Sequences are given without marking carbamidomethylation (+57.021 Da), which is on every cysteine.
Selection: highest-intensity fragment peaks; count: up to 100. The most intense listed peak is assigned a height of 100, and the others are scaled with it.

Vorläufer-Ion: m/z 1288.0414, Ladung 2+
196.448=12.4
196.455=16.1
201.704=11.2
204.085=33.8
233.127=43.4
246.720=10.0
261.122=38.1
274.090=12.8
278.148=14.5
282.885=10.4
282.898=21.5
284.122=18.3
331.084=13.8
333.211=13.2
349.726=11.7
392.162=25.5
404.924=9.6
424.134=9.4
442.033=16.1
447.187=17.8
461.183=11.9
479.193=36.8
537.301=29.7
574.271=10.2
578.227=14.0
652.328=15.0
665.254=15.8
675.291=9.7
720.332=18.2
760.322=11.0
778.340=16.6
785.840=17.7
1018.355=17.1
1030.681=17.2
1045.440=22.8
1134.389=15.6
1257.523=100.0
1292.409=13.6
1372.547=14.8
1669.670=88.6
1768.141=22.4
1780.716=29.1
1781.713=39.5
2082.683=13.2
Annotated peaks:
y3 +SVK	333.211
y5 +GF	537.301
y6 +D	652.328
y9 +DYD	1045.440
y11 +PD	1257.523
y12 +D	1372.547
y15 +PAE	1669.670
b3 +GEP	284.122
b4 +Y	447.187
b5 +M	578.227
b6 +S	665.254
b7 +I	778.340
y16-NH3	1780.716
b7-H2O	760.322
int PY-CO	233.127
int PY	261.122
int PYM	392.162
int PYMS	479.193
int PYMSIQ	720.332
y16-NH3 13C	1781.713
Sequences that fit:
#1 GEPYMSIQPAEDPDDYDDGFSVK (99%)
Modifications: none; Chemical formula: C112H159N25O43S; Monoisotopic mass: 2574.0744 Da; Precursor error: -2.4 ppm; Bonds covered: 12 of 22; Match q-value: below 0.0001; Source protein: SWI/SNF-related matrix-associated actin-dependent regulator of chromatin subfamily E member 1 (SMARCE1, A0A671UNQ3); Neutral mass: 2574.068 Da

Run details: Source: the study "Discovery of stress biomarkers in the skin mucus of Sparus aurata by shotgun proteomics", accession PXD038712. The sample under study is from Sparus aurata. Experimental condition: material: skin mucus; treatment: hypoxia. Digest: trypsin. The data come from Q Exactive.